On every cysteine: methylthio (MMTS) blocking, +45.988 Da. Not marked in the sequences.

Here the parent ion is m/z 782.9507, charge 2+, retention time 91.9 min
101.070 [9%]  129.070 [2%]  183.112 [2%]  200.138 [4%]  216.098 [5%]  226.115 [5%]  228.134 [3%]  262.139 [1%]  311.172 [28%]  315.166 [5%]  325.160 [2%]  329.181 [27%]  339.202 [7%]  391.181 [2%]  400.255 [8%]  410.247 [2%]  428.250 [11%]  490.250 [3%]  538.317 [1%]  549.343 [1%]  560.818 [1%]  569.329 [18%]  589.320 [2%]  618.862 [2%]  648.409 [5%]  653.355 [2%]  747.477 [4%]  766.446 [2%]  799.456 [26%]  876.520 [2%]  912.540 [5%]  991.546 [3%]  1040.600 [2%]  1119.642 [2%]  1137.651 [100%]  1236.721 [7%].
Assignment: ISQVPQIPLVVEDK
Est. probability: 0.99
Not ruled out: n/a
Modifications: none | Molecular formula: C71H121N17O22 | Error: -0.2 ppm | Bonds covered: 9 of 13 | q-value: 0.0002 | Measured neutral mass: 1563.887 Da | Stretches of unproven order: I1-Q3, P8-L9, D13-K14
What each peak is:
Q immonium 101.070
b2-H2O 183.112
int(QV-CO) 200.138
int(SQ) 216.098
int(QV) 228.134
y2 262.139
b3-H2O 311.172
int(SQV) 315.166
b3 329.181
int(PQI) 339.202
y3 391.181
a4 400.255
b4 428.250
y4 490.250
int(PQIPL) 549.343
y10-NH3++ 560.818
y10++ 569.329
y5 589.320
y11++ 618.862
int(PQIPLV) 648.409
b6 653.355
b7 766.446
y7 799.456
y8 912.540
y9 1040.600
y10-H2O 1119.642
y10 1137.651
y11 1236.721

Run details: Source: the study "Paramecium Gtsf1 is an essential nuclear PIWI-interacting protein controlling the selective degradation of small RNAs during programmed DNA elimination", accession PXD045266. Origin (species): Paramecium triaurelia. Experimental condition: strain: 51; material: whole cells; time: about 1.5 h before onset of autogamy; extract: anti-FLAG immunoprecipitation. Digestion was done with trypsin. Instrument = LTQ Orbitrap Elite.